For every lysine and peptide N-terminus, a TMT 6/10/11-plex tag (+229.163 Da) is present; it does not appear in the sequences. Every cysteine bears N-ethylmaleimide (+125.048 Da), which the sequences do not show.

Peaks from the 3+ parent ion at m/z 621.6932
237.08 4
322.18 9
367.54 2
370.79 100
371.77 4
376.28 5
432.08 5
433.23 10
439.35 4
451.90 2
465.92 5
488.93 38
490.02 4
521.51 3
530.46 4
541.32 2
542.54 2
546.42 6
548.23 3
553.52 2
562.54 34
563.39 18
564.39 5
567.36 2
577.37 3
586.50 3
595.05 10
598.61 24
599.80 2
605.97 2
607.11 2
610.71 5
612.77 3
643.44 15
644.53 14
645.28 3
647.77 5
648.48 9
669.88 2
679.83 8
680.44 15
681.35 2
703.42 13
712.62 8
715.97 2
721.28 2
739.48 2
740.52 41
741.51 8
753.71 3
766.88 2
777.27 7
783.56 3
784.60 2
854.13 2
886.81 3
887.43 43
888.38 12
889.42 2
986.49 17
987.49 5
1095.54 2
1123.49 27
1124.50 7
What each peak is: 376.28 (y1 +K) | 433.23 (y2 +G) | 643.44 (y4 +PL) | 322.18 (y4 2+) | 740.52 (y5 +P) | 370.79 (y5 2+) | 439.35 (y6 2+ +H) | 488.93 (y7 2+ +V) | 887.43 (b5) | 986.49 (b6 +V) | 1123.49 (b7 +H) | 562.54 (b7 2+) | 715.97 (b10 2+ +PPL) | 741.51 (y5 iso1) | 888.38 (b5 iso1) | 987.49 (b6 iso1) | 1124.50 (b7 iso1)
Top hit: TFFFDVHPPLGK
Estimated confidence: almost certain
Other candidates: n/a
PTMs: only the fixed ones; Theoretical neutral mass: 1862.0496 Da; Mass error: +4.4 ppm; Share of listed intensity explained: 61%; Backbone bonds with an ion: 6 of 11; Protein's organism: Mus musculus; Measured neutral mass: 1862.058 Da; Order taken from the database: T1-D5, P9-L10

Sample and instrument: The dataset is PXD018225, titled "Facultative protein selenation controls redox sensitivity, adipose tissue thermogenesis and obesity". The sample was taken from Mus musculus. The peptides come from proteins digested with trypsin. Spectra from LTQ Orbitrap Velos, fragmentation method CID. Fragment m/z values are accurate only to about 0.5.